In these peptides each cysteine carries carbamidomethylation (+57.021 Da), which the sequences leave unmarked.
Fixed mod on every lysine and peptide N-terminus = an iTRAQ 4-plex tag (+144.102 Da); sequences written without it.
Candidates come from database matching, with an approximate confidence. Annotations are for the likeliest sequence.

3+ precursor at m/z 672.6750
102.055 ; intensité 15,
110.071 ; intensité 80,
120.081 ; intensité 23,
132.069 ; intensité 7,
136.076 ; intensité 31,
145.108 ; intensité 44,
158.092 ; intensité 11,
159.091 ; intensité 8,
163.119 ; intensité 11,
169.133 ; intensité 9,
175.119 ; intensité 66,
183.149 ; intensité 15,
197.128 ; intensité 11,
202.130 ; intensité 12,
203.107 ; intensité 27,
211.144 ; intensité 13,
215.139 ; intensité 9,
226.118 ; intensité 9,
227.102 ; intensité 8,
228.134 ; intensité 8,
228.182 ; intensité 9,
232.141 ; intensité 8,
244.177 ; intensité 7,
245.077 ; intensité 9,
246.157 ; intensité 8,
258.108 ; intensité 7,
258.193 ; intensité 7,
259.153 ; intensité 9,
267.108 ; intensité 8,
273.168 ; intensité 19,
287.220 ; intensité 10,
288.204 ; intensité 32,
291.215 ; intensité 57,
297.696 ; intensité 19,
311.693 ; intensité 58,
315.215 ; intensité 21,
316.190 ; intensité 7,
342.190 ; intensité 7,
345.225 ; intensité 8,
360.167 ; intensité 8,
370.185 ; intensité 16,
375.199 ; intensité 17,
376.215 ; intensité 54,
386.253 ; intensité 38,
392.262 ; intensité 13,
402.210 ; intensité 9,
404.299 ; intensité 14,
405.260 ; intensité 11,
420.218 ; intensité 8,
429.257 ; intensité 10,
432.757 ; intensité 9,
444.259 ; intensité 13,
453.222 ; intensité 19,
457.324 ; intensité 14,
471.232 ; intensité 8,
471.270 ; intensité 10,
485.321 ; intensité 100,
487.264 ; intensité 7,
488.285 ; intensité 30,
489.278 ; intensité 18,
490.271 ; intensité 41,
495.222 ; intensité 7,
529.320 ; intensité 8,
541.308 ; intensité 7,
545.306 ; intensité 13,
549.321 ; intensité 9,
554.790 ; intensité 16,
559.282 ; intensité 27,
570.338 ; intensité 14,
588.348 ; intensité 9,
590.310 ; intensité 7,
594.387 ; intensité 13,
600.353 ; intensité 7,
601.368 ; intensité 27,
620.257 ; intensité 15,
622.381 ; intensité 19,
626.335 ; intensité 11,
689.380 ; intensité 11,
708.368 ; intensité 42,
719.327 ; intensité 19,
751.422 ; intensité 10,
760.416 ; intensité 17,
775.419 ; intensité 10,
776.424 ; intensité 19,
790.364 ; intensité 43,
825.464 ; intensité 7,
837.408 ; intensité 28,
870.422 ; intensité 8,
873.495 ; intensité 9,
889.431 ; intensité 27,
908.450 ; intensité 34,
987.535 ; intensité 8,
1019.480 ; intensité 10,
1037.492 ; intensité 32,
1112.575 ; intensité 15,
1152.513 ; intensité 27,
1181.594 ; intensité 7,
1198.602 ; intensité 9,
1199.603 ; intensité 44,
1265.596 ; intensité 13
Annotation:
mz,ion
175.119,y1
288.204,y2
545.306,y4
708.368,y5
837.408,y6
908.450,y7
1037.492,y8
1152.513,y9
1265.596,y10
273.168,b1
386.253,b2
485.321,b3
622.381,b4
311.693,b4++
751.422,b5
376.215,b5++
432.757,b6++
490.271,b7++
554.790,b8++
590.310,b9++
158.092,y1-NH3
1019.480,y8-H2O
457.324,a3
594.387,a4
245.077,int DE
258.108,int QE
267.108,int HE
495.222,int HELD
102.055,immonium E
110.071,immonium H
136.076,immonium Y
145.108,cleaved tag
Proposed sequence: QLVHELDEAEYQEIR (99%)
Modified residues: only the fixed ones
Formula: C85[13C]3H138N23[15N]O30
Calculated monoisotopic mass: 2015.0082 Da
Precursor error: -2.5 ppm
Explained intensity: 49%
Cleavages seen: 13 of 14
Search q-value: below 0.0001
Protein match: Proteasome activator complex subunit 1 (Psme1, P97371)
Protein's organism: Mus musculus
Residues whose order the peaks leave open: Q12-E13

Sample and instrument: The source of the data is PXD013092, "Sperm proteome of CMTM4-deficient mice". Origin (species): Mus musculus. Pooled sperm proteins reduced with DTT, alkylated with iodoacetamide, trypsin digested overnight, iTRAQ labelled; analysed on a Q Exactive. Conditions of this sample: material: sperm; itraq mix: Cmtm4 knockout and wild type. Digest: trypsin. Recorded on Q Exactive.